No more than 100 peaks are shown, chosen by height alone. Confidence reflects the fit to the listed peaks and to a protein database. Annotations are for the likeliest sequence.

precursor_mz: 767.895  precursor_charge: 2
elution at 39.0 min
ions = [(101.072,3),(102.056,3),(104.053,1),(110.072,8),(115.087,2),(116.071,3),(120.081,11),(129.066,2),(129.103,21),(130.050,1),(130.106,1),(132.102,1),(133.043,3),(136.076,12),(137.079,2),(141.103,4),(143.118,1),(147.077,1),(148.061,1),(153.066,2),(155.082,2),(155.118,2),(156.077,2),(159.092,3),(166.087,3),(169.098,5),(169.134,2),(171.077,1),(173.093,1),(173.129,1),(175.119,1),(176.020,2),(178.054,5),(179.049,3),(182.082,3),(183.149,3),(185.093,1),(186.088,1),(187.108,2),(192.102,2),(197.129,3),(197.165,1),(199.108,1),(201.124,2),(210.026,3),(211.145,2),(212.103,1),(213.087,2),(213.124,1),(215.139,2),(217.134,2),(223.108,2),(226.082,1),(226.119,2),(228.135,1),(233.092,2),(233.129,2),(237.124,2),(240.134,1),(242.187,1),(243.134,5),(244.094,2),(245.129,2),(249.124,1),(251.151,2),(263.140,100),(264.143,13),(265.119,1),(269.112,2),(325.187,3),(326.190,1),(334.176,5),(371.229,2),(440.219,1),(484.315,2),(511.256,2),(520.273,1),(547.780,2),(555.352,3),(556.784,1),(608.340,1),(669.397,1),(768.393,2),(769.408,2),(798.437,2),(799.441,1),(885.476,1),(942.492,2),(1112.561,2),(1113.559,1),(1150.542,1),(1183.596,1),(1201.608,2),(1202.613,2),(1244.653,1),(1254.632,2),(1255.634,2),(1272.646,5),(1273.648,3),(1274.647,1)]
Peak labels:
  166.087 y1 +F
  263.140 y2 +P
  334.176 y3 +A
  242.187 b2 +KL
  371.229 b3 +E
  484.315 b4 +L
  555.352 b5 +A
  669.397 b6 +N
  798.437 b7 +E
  885.476 b8 +S
  942.492 b9 +G
  1201.608 b12 +STA
  1272.646 b13 +A
  245.129 y2-H2O
  1112.561 b11-H2O
  556.784 b11-H2O++
  1183.596 b12-H2O
  1254.632 b13-H2O
  1244.653 a13
  141.103 int AP-CO
  155.082 int TA-H2O
  169.098 int AP
  173.093 int TA
  186.088 int AN
  215.139 int LE-CO
  226.082 int NE-H2O
  240.134 int AAP
  243.134 int LE
  244.094 int NE
  102.056 E immonium
  120.081 F immonium
  264.143 y2 13C
  799.441 b7 13C
  1113.559 b11-H2O 13C
  1202.613 b12 13C
  1255.634 b13-H2O 13C
  1273.648 b13 13C
  1274.647 b13 13C2
Sequences that fit: {"KLELANESGSTAAPF": "99%"}
Modifications: none
Calculated mass: 1533.7675 Da
Intensity explained: 57%
Bonds covered: 11 of 14

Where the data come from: The origin of the sample is Macrostomum lignano. The sample: strain: DV1; material: tail tissue; extract: deglycosylated. The digesting enzyme was Lys-N. Fragmentation was carried out by HCD, with Q Exactive as the instrument.